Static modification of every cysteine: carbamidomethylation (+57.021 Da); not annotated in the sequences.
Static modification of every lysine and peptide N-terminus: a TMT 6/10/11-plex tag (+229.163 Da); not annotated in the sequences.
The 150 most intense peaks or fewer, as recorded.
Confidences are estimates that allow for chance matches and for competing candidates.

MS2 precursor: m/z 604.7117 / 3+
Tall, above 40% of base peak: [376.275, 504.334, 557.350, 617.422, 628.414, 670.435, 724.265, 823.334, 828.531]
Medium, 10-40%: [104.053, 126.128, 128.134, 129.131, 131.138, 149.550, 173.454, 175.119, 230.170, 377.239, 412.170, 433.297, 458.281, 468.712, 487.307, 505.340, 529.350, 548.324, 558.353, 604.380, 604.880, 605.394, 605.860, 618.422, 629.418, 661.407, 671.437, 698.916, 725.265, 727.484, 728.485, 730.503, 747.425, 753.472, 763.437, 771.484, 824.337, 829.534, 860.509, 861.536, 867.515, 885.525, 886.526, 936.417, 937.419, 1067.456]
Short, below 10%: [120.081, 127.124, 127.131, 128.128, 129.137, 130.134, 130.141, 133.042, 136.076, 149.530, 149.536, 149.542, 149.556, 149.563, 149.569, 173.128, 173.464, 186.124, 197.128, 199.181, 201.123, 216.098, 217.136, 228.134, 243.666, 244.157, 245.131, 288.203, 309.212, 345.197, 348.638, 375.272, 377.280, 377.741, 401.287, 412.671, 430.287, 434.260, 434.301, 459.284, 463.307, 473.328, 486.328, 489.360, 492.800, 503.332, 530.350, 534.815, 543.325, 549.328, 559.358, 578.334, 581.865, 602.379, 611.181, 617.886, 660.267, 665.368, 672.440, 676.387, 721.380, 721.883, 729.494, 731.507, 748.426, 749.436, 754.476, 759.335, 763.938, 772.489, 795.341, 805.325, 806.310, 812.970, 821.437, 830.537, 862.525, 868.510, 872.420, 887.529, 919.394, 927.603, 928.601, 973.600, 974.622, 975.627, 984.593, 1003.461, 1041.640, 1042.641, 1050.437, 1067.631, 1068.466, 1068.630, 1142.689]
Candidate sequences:
1) DIVLTNVTVVQLLR: 0.99
Formula: C79[13C]4H147N20[15N]O23 | Matched intensity: 40% | Bond coverage: 13 of 13 | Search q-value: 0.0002 | From protein: Glyceraldehyde-3-phosphate dehydrogenase, testis-specific (GAPDHS, O14556) | Location: 5-18 | Neutral mass: 1811.113 Da | Residues whose order the peaks leave open: none
Ions assigned:
126.128	reporter ion
127.124	reporter ion
127.131	reporter ion
128.128	reporter ion
128.134	reporter ion
129.131	reporter ion
129.137	reporter ion
130.134	reporter ion
130.141	reporter ion
131.138	reporter ion
175.119	y_1
230.170	cleaved tag
288.203	y_2
345.197	b_1
401.287	y_3
430.287	a_2
458.281	b_2
459.284	b_2 13C
529.350	y_4
530.350	y_4 13C
557.350	b_3
558.353	b_3 13C
559.358	b_3 13C2
628.414	y_5
629.418	y_5 13C
670.435	b_4
671.437	b_4 13C
672.440	b_4 13C2
727.484	y_6
728.485	y_6 13C
729.494	y_6 13C2
753.472	b_5-H2O
754.476	b_5-H2O 13C
771.484	b_5
772.489	b_5 13C
828.531	y_7
829.534	y_7 13C
830.537	y_7 13C2
867.515	b_6-H2O
885.525	b_6
886.526	b_6 13C
887.529	b_6 13C2
927.603	y_8
928.601	y_8 13C
984.593	b_7
1041.640	y_9
1042.641	y_9 13C
1067.631	b_8-H2O
1068.630	b_8-H2O 13C
1142.689	y_10

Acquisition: Taxonomy: Homo sapiens. Conditions of this sample: material: sperm from semen; clinical group: normal. The proteins underwent trypsin digestion. Spectra were acquired by HCD fragmentation; the instrument was Orbitrap Fusion.